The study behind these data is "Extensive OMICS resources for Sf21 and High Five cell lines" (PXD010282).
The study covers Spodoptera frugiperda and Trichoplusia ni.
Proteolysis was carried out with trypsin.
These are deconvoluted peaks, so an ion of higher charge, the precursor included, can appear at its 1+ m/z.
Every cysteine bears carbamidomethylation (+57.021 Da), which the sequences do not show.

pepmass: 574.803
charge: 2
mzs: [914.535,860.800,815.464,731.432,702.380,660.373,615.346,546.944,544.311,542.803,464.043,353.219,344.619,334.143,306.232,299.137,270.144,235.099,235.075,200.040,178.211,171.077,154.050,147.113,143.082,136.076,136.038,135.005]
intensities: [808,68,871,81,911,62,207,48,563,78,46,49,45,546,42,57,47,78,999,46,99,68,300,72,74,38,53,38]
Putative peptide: SM(ox)VLSAPSNVK
Posterior probability: 99%
Modified residues: oxidation on M2; Formula: C48H85N13O17S; Calculated mass: 1147.5907 Da; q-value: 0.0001; From protein: Bestrophin homolog (LOC113508386, A0A7E5X1W5); Location: 387-397; Stretches of unproven order: S1-M2, P7-V10
Labelled peaks: 147.113: y1+, 171.077: b2-CH4SO+, 235.075: b2+, 270.144: b3-CH4SO+, 299.137: internal PSN, 334.143: b3+, 542.803: precursor-CH4SO++, 544.311: y5+, 615.346: y6+, 702.380: y7+, 815.464: y8+, 914.535: y9+